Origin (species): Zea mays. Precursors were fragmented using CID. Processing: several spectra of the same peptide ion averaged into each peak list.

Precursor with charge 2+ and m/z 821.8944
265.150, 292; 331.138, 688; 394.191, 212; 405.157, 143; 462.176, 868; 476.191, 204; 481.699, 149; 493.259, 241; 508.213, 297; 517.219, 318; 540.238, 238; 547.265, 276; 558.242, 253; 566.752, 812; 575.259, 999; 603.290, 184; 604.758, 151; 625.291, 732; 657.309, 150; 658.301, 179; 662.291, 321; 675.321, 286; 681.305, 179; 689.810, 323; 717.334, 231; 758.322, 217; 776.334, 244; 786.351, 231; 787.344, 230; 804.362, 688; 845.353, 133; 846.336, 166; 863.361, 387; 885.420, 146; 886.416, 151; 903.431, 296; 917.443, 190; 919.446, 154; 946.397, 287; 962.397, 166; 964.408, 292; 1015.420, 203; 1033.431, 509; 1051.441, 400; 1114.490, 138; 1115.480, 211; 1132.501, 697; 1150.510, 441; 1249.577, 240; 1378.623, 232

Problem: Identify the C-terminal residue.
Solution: It is phenylalanine (F).

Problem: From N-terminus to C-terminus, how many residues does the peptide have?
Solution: 15 residues.

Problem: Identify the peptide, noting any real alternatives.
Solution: AVC[Carbamidomethyl]MISNSTSVVEVF
ID confidence: very strong, 99%
Competing matches: none in contention

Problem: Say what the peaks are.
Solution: 265.150 = y2, 331.138 = b3, 394.191 = y3, 405.157 = C[Carbamidomethyl]MI internal, 462.176 = b4, 493.259 = y4, 547.265 = a5, 575.259 = b5, 662.291 = b6, 758.322 = b7-H2O, 776.334 = b7, 845.353 = b8-H2O, 846.336 = b8-NH3, 863.361 = b8, 946.397 = b9-H2O, 964.408 = b9, 1033.431 = b10-H2O, 1051.441 = b10, 1132.501 = b11-H2O, 1150.510 = b11, 1249.577 = b12, 1378.623 = b13

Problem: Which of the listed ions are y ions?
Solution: y2, y3 and y4.

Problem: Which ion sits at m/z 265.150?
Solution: m/z 265.150 is labelled y2, which refers to the last 2 residues (VF), charge 1+.

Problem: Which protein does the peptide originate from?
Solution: Tubulin alpha-2 chain (TUBA2, P14641), residues 374 to 388 (other genes whose proteins hold it: 2).

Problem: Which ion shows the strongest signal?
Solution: Peak at m/z 575.259, assigned b5: the first 5 residues (AVCMI), charge 1+.